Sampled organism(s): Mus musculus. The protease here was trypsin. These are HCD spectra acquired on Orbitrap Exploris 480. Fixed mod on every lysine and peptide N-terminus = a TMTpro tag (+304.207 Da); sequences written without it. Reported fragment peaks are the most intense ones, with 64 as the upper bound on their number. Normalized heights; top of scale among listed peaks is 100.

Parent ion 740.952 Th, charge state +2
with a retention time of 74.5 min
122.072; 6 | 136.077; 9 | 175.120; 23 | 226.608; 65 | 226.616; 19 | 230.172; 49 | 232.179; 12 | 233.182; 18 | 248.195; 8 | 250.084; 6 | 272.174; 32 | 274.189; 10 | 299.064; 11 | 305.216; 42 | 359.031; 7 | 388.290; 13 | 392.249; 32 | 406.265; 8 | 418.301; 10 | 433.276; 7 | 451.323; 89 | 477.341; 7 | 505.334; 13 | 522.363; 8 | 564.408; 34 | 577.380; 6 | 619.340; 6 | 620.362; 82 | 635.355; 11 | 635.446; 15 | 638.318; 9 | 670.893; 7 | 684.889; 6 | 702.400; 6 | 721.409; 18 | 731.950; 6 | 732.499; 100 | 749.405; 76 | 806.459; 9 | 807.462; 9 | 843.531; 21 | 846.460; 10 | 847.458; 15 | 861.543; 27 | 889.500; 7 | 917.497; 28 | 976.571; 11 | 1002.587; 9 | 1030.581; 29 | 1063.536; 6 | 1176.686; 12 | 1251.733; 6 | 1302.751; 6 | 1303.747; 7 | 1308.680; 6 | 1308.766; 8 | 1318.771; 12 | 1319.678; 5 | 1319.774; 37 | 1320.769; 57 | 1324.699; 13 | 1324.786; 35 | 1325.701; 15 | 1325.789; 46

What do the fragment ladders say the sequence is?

Precursor m/z 740.952, charge 2+, neutral mass 1479.889 Da.

y ladder, starting at 19.018 for water plus a proton, read from the C-terminus:
y1 451.323: +432.305 = K(+304.21)
y2 564.408: +113.085 = L/I
y3 635.446: +71.038 = A
y4 732.499: +97.053 = P
y5 861.543: +129.044 = E
y6 976.571: +115.028 = D
How far from the last y ion to MH+? 504.33 = a mass that would fit L/I + S, or T + V, after taking off the terminal +304.21

b fragments, read from the N-terminus, starting with one proton (1.007):
b1 392.249: +391.242 = S with the terminal +304.21
b2 505.334: +113.085 = L/I
b3 620.362: +115.028 = D
b4 749.405: +129.043 = E
b5 846.460: +97.055 = P
b6 917.497: +71.037 = A
b7 1030.581: +113.084 = L/I
Beyond the last b ion, up to the whole peptide (MH+, less water): 432.31 = K(+304.21)

For the matched peptide, SLDEPALK, the calculated mass is 1479.879 Da. The mass differences alone cannot distinguish L from I.

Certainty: very strong, 99%
Ion assignments: 451.32 is y1 +K | 564.41 is y2 +L | 635.45 is y3 +A | 732.50 is y4 +P | 861.54 is y5 +E | 976.57 is y6 +D | 392.25 is b1 +S | 505.33 is b2 +L | 620.36 is b3 +D | 749.41 is b4 +E | 846.46 is b5 +P | 917.50 is b6 +A | 1030.58 is b7 +L | 843.53 is y5-H2O | 477.34 is a2 | 721.41 is a4 | 889.50 is a6 | 1002.59 is a7 | 731.95 is parent-H2O 2+ | 305.22 is cleaved tag